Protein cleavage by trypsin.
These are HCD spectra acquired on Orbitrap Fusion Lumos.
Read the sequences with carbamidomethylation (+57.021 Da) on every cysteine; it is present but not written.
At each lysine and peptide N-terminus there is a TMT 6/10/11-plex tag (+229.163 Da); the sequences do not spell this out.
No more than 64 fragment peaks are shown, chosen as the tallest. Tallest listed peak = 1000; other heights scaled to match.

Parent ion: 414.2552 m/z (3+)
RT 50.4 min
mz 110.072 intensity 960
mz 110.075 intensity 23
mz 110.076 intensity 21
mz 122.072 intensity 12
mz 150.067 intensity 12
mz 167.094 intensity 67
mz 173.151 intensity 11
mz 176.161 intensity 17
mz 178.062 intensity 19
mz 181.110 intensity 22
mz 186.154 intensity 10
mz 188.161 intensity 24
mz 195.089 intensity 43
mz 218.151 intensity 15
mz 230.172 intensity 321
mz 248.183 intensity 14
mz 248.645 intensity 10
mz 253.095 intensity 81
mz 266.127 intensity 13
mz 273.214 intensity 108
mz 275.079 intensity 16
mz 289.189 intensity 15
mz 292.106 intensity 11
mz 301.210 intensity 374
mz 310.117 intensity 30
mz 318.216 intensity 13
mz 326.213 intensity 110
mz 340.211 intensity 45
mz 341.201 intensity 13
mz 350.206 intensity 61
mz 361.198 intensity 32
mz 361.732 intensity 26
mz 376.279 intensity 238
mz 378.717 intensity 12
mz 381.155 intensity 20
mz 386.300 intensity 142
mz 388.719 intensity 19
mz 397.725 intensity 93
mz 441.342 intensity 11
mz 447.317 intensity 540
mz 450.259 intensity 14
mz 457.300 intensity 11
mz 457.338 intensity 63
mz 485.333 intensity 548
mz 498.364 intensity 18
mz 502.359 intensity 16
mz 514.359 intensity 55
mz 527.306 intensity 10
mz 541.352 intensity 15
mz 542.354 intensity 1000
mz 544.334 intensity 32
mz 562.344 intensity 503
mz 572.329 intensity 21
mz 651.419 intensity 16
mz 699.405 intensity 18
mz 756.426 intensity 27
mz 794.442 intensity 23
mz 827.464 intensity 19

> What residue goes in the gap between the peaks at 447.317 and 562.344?
The gap amounts to 115.027; the matching residue is aspartate (D) at residue mass 115.027.

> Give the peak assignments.
376.279 = y1 | 447.317 = y2 | 562.344 = y3 | 699.405 = y4 | 350.206 = y4++ | 756.426 = y5 | 378.717 = y5++ | 827.464 = y6 | 301.210 = b1 | 485.333 = b3 | 542.354 = b4 | 340.211 = b5++ | 794.442 = b6 | 397.725 = b6++ | 544.334 = y3-H2O | 341.201 = y4-H2O++ | 388.719 = b6-H2O++ | 273.214 = a1 | 386.300 = a2 | 457.338 = a3 | 514.359 = a4 | 167.094 = GH-CO internal | 195.089 = GH internal | 253.095 = HD internal | 266.127 = AGH internal | 310.117 = GHD internal | 381.155 = AGHD internal | 110.072 = immonium H | 230.172 = cleaved tag

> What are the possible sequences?
AIAGHDAK
Posterior probability: 99%

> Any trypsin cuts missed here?
Zero missed sites.

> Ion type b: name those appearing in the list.
b1, b3, b4, b5 and b6.

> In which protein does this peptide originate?
Glutamyl-tRNA(Gln) amidotransferase subunit A (gatA, B8FP46), residues 229 to 236.